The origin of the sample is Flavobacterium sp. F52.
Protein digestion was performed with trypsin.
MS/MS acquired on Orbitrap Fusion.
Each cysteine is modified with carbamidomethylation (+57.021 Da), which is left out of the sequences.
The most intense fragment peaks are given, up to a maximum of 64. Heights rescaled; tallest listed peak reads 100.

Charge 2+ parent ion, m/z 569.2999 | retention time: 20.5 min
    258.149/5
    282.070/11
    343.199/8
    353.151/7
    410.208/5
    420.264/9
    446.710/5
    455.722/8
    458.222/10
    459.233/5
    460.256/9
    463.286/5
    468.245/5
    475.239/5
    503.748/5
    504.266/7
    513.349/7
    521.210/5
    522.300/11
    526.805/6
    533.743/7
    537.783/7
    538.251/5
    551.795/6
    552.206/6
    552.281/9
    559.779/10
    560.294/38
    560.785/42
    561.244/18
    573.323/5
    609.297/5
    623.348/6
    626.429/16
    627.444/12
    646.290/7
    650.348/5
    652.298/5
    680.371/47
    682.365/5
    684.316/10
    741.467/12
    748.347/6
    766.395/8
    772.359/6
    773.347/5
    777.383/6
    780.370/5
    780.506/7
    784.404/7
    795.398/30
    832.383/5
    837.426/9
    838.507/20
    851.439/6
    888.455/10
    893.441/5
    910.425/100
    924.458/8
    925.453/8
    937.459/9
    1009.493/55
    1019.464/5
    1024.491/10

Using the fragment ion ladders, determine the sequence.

In neutral form, the 2+ precursor at m/z 569.2999 has a mass of 1136.585 Da.

Take water plus a proton (19.018) as the start and read the y series from the C-terminus:
y ion 522.300: +503.282 = a stretch that the mass alone does not identify
y ion 623.348: +101.048 = T
y ion 680.371: +57.023 = G
y ion 795.398: +115.027 = D
y ion 910.425: +115.027 = D
y ion 1009.493: +99.068 = V
Remaining mass between the last y ion and MH+: 128.10 = K

The b series goes from the N-terminus, and its starting value is a proton (1.007):
b ion 343.199: +342.192 = a gap, perhaps R + W
b ion 458.222: +115.023 = D

So far the sequence reads KVDDGT[gap 503.282], with masses in place of the unread parts.

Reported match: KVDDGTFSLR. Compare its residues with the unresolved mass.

503.282 = FSLR (calculated 503.286)
Total: 1136.583 Da calculated, 1136.585 Da from the precursor.

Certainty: 0.99
Peak labels:
  343.199 b3
  446.710 y8-H2O++
  455.722 y8++
  458.222 b4
  522.300 y4
  560.294 parent-H2O++
  560.785 parent-NH3++
  623.348 y5
  680.371 y6
  777.383 y7-H2O
  795.398 y7
  832.383 b8-H2O
  910.425 y8
  1009.493 y9